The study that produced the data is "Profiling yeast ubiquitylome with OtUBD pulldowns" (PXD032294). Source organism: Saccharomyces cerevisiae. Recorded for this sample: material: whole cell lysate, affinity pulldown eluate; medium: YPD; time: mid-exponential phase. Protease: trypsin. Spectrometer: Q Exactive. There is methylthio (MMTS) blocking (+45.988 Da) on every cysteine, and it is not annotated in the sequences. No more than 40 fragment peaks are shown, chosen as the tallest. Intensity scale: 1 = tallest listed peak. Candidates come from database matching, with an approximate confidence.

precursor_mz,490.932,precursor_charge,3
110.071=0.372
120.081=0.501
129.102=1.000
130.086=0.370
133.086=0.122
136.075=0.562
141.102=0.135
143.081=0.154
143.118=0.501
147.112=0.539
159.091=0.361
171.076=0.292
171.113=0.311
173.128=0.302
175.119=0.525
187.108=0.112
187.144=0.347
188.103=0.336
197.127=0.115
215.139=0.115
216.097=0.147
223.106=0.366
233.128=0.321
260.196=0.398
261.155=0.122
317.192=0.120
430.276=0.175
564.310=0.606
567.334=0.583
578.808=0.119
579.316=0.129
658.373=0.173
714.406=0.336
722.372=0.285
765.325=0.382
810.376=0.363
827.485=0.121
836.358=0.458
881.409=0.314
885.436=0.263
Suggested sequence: NTVSNGALFHIAAR (confidence 0.99)
Modified residues: none; Chemical formula: C64H103N21O19; Theoretical neutral mass: 1469.7739 Da; Matched intensity: 26%; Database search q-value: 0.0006; Protein match: Mannan endo-1,6-alpha-mannosidase DCW1 (DCW1, P36091); Protein positions: 183-196; Protein's organism: Saccharomyces cerevisiae; Order not fixed by the main ion series: N1-T2, S4-A7
Marked peaks: 567.334 -> y5+, 175.119 -> y1+, 120.081 -> Imm-F, 110.071 -> Imm-H, 188.103 -> a2+, 714.406 -> y6+, 430.276 -> y4+, 216.097 -> b2+, 827.485 -> y7+, 317.192 -> y3+, 578.808 -> y11++